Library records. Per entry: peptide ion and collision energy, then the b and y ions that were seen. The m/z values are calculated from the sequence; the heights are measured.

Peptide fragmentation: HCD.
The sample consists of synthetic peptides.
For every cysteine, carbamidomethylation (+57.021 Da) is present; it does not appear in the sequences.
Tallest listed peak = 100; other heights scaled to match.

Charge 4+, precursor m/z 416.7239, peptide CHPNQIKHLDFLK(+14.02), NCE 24
x=161.128 int=8 ion=y1
x=274.213 int=7 ion=y2
x=298.097 int=35 ion=b2
x=319.129 int=2 ion=b5^2+
x=325.200 int=6 ion=y5^2+
x=339.168 int=2 ion=b8^3+
x=393.729 int=13 ion=y6^2+
x=415.205 int=18 ion=b10^3+
x=421.281 int=24 ion=y3
x=456.266 int=100 ion=y11^3+
x=457.777 int=11 ion=y7^2+
x=501.953 int=13 ion=y12^3+
x=509.193 int=2 ion=b4
x=514.319 int=9 ion=y8^2+
x=536.308 int=26 ion=y4
x=578.348 int=2 ion=y9^2+
x=622.304 int=3 ion=b10^2+
x=635.369 int=10 ion=y10^2+
x=637.251 int=5 ion=b5
x=649.392 int=8 ion=y5
x=683.896 int=3 ion=y11^2+
x=786.451 int=8 ion=y6

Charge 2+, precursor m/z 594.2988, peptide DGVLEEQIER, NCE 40
x=173.056 int=36 ion=b2
x=175.119 int=64 ion=y1
x=272.124 int=60 ion=b3
x=304.162 int=21 ion=y2
x=385.208 int=2 ion=b4
x=417.246 int=18 ion=y3
x=545.304 int=40 ion=y4
x=674.347 int=77 ion=y5
x=803.389 int=97 ion=y6
x=916.473 int=100 ion=y7
x=1015.542 int=2 ion=y8

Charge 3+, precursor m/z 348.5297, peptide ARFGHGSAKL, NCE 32
x=132.102 int=47 ion=y1
x=228.146 int=21 ion=b2
x=260.197 int=17 ion=y2
x=285.151 int=75 ion=b5^2+
x=306.677 int=2 ion=y6^2+
x=313.662 int=97 ion=b6^2+
x=331.234 int=4 ion=y3
x=357.178 int=100 ion=b7^2+
x=375.214 int=7 ion=b3
x=392.696 int=19 ion=b8^2+
x=418.266 int=6 ion=y4
x=432.235 int=71 ion=b4
x=456.744 int=7 ion=b9^2+
x=475.287 int=10 ion=y5
x=569.294 int=20 ion=b5
x=626.316 int=8 ion=b6
x=713.348 int=14 ion=b7
x=784.385 int=8 ion=b8

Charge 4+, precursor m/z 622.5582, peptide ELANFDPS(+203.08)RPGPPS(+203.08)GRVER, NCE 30
x=175.119 int=10 ion=y1
x=243.134 int=21 ion=b2
x=314.171 int=4 ion=b3
x=428.214 int=1 ion=b4
x=550.788 int=1 ion=y8^2+
x=599.974 int=100 ion=y13^3+
x=627.826 int=13 ion=y10^2+
x=638.317 int=19 ion=y14^3+
x=687.340 int=24 ion=y15^3+
x=690.309 int=2 ion=b6
x=725.354 int=34 ion=y16^3+
x=749.033 int=73 ion=y17^3+
x=786.728 int=3 ion=y18^3+
x=899.458 int=6 ion=y13^2+
x=1030.506 int=1 ion=y15^2+

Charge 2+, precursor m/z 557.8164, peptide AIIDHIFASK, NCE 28
x=147.113 int=21 ion=y1
x=185.128 int=48 ion=b2
x=234.145 int=20 ion=y2
x=298.213 int=4 ion=b3
x=305.182 int=12 ion=y3
x=351.700 int=10 ion=y6^2+
x=409.214 int=11 ion=y7^2+
x=413.239 int=3 ion=b4
x=452.250 int=23 ion=y4
x=465.756 int=82 ion=y8^2+
x=522.298 int=29 ion=y9^2+
x=550.298 int=12 ion=b5
x=565.334 int=15 ion=y5
x=663.382 int=16 ion=b6
x=702.393 int=28 ion=y6
x=810.451 int=11 ion=b7
x=817.420 int=63 ion=y7
x=881.488 int=16 ion=b8
x=930.504 int=100 ion=y8
x=968.520 int=7 ion=b9
x=1043.588 int=2 ion=y9

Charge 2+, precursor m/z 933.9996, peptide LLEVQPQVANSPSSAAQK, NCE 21
x=147.113 int=2 ion=y1
x=227.175 int=7 ion=b2
x=275.171 int=3 ion=y2
x=346.208 int=4 ion=y3
x=356.218 int=18 ion=b3
x=417.246 int=1 ion=y4
x=455.286 int=19 ion=b4
x=504.278 int=1 ion=y5
x=583.345 int=54 ion=b5
x=642.831 int=19 ion=y13^2+
x=680.398 int=2 ion=b6
x=688.362 int=11 ion=y7
x=706.860 int=15 ion=y14^2+
x=756.394 int=12 ion=y15^2+
x=775.394 int=9 ion=y8
x=808.456 int=4 ion=b7
x=820.916 int=10 ion=y16^2+
x=889.437 int=10 ion=y9
x=907.525 int=14 ion=b8
x=960.474 int=24 ion=y10
x=978.562 int=6 ion=b9
x=1059.543 int=6 ion=y11
x=1092.605 int=3 ion=b10
x=1179.637 int=4 ion=b11
x=1187.601 int=2 ion=y12
x=1284.654 int=100 ion=y13
x=1412.713 int=11 ion=y14
x=1511.781 int=2 ion=y15
x=1521.791 int=2 ion=b15
x=1592.828 int=1 ion=b16

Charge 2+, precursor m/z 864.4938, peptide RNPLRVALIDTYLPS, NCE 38
x=203.103 int=44 ion=y2
x=271.151 int=4 ion=b2
x=316.187 int=3 ion=y3
x=404.251 int=4 ion=b7^2+
x=460.793 int=6 ion=b8^2+
x=481.288 int=1 ion=b4
x=517.335 int=7 ion=b9^2+
x=574.849 int=100 ion=b10^2+
x=625.372 int=23 ion=b11^2+
x=706.904 int=26 ion=b12^2+
x=763.446 int=12 ion=b13^2+
x=1412.801 int=2 ion=b12

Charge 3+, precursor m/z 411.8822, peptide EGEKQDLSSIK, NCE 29
x=147.113 int=34 ion=y1
x=174.118 int=1 ion=y3^2+
x=187.071 int=1 ion=b2
x=217.634 int=5 ion=y4^2+
x=260.197 int=18 ion=y2
x=274.176 int=1 ion=y5^2+
x=347.229 int=27 ion=y3
x=434.261 int=100 ion=y4
x=459.766 int=4 ion=y8^2+
x=547.345 int=12 ion=y5
x=552.798 int=4 ion=y10^2+
x=662.372 int=7 ion=y6
x=687.294 int=3 ion=b6
x=790.430 int=2 ion=y7

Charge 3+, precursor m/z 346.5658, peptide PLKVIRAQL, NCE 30
x=132.102 int=76 ion=y1
x=211.144 int=100 ion=b2
x=339.239 int=27 ion=b3
x=354.250 int=52 ion=b6^2+
x=389.769 int=24 ion=b7^2+
x=414.277 int=19 ion=y7^2+
x=438.307 int=25 ion=b4
x=453.798 int=40 ion=b8^2+
x=487.299 int=39 ion=y4
x=600.383 int=30 ion=y5
x=699.451 int=51 ion=y6

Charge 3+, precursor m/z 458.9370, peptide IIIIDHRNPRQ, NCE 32
x=147.076 int=22 ion=y1
x=227.175 int=14 ion=b2
x=400.230 int=4 ion=y3
x=404.220 int=78 ion=y6^2+
x=461.734 int=6 ion=y7^2+
x=514.273 int=5 ion=y4
x=518.276 int=17 ion=y8^2+
x=574.818 int=100 ion=y9^2+
x=631.360 int=37 ion=y10^2+